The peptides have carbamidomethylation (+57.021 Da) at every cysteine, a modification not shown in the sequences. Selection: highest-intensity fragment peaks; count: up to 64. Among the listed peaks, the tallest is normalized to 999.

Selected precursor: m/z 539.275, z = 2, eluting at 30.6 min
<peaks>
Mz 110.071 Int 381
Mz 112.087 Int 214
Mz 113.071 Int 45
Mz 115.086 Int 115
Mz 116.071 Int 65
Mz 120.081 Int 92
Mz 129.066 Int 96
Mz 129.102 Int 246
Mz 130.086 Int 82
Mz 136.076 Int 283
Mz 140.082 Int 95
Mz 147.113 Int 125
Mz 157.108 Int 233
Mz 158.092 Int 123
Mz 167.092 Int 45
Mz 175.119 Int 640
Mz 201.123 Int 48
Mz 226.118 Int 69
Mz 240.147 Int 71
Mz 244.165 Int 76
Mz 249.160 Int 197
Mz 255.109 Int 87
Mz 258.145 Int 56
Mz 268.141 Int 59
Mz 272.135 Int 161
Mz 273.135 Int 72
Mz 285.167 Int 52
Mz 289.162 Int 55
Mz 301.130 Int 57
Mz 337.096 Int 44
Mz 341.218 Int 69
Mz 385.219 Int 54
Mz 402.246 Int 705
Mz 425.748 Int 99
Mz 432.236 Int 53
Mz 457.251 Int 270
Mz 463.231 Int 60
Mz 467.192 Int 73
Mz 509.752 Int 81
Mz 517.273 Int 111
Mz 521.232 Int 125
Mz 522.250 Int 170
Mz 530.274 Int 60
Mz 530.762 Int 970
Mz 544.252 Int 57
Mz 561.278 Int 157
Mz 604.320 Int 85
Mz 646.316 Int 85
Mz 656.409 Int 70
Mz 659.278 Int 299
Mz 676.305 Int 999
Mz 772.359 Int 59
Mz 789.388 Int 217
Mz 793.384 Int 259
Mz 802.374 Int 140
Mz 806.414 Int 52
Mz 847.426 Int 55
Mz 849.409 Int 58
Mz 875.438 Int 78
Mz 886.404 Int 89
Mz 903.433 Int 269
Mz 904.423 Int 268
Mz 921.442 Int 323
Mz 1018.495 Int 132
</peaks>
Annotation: 175.119 -> y1; 289.162 -> y2; 402.246 -> y3; 517.273 -> y4; 646.316 -> y5; 793.384 -> y6; 921.442 -> y7; 285.167 -> b2; 432.236 -> b3; 561.278 -> b4; 676.305 -> b5; 789.388 -> b6; 903.433 -> b7; 157.108 -> y1-H2O; 158.092 -> y1-NH3; 272.135 -> y2-NH3; 385.219 -> y3-NH3; 904.423 -> y7-NH3; 268.141 -> b2-NH3; 544.252 -> b4-NH3; 659.278 -> b5-NH3; 772.359 -> b6-NH3; 886.404 -> b7-NH3; 875.438 -> a7; 530.274 -> precursor-H2O(2+); 530.762 -> precursor-NH3(2+); 112.087 -> R-NH3 immonium; 120.081 -> F immonium
Sequence: RQFEDLNR
ID confidence: very high
Next best: none
PTMs: none
Formula: C45H72N16O15
Monoisotopic mass: 1076.5363 Da
Intensity explained: 63%
Cleavages seen: 7 of 7
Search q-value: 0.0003
Protein: G protein subunit alpha z (RSPH14, G3N0K2)
Protein positions: 306-313
Organism: Bos taurus
Termini: one end was not made by the enzyme
Residues whose order the peaks leave open: none

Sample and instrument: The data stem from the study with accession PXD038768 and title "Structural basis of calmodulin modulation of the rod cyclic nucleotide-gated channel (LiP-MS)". Sampled organism(s): Bos taurus. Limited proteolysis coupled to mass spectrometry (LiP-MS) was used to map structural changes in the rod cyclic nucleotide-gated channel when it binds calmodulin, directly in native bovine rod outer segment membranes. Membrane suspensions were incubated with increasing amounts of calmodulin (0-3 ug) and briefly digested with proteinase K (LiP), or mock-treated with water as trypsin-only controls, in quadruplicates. Sample conditions: material: rod outer segment membranes. The peptides come from proteins digested with trypsin. The mass spectrometer used was Orbitrap Exploris 480, with HCD as the fragmentation method.